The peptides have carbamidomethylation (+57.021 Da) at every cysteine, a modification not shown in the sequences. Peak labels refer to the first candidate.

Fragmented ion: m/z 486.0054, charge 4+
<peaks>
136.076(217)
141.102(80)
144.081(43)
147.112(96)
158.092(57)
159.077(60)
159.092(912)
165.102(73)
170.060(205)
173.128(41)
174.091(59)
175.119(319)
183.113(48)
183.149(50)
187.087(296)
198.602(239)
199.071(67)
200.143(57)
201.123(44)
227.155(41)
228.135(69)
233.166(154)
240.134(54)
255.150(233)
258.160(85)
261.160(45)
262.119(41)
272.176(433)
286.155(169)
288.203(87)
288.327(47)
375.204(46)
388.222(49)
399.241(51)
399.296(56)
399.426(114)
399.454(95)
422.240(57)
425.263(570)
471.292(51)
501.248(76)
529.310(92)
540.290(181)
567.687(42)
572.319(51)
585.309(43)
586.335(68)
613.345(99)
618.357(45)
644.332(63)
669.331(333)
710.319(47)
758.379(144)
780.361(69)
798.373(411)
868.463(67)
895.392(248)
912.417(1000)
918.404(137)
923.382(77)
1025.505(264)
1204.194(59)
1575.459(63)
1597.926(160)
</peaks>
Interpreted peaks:
175.119,y1
288.203,y2
425.263,y3
540.290,y4
669.331,y5
798.373,y6
912.417,y7
1025.505,y8
572.319,b9++
158.092,y1-NH3
780.361,y6-H2O
895.392,y7-NH3
240.134,b2-NH3
501.248,b4-NH3
613.345,b5-H2O
228.135,int. IN
233.166,int. FL-CO
258.160,int. VW-CO
261.160,int. FL
262.119,int. NF
286.155,int. VW
375.204,int. NFL
399.241,int. LVW
159.092,imm(W)
Ranked matches:
1) QKNFLVWINEEDHIR, 99%
Modifications: none
Explained intensity: 58%
Bond coverage: 8 of 14
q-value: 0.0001
Residues whose order the peaks leave open: Q1-W7

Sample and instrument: Organism: Schistosoma mansoni. Sample details: material: esophageal fragment; time: adult, 45 days after mouse infection. Proteins were proteolysed with trypsin.